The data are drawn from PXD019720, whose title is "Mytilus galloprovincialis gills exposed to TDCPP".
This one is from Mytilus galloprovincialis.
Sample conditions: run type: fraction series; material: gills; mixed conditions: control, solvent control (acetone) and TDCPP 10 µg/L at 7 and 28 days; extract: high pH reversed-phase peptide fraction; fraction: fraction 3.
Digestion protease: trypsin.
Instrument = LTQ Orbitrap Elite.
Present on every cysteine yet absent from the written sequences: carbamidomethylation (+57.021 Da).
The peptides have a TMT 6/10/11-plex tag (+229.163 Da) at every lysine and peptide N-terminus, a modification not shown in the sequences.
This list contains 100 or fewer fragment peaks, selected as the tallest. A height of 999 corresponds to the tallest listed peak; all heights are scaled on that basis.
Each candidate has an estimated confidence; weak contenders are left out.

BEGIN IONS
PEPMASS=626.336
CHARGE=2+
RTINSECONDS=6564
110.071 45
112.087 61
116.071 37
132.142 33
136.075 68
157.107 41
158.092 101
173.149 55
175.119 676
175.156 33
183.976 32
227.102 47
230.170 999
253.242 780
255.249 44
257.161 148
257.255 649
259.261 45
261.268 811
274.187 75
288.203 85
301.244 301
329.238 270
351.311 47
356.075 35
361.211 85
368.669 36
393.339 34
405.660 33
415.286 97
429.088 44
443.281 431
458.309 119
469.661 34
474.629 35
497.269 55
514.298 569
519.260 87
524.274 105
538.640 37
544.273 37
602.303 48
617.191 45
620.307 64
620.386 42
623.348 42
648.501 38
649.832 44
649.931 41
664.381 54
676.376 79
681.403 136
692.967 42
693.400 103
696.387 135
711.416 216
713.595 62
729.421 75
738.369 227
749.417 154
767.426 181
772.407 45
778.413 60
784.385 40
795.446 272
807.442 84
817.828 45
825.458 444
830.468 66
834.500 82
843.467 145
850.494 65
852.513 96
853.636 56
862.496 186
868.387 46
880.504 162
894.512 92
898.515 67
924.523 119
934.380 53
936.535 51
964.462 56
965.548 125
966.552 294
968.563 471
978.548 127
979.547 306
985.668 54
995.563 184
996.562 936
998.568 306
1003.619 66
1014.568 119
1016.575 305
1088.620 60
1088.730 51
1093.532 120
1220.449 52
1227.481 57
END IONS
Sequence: MYVDPEIR (prob. 90%)
PTMs: only the fixed ones; Cleavages seen: 6 of 7; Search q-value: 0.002; Protein match: non-specific serine/threonine protein kinase (MGAL_10B038689, A0A8B6E8L2); Neutral mass: 1250.657 Da
Annotated peaks:
  230.170 tag ion
  175.119 y1
  514.298 y4
  738.369 b4
  524.274 b2
  158.092 y1-NH3
  361.211 b1
  288.203 y2
  136.075 imm. Y
  112.087 imm. R-NH3
  964.462 b6
  497.269 y4-NH3
  623.348 b3
  157.107 y1-H2O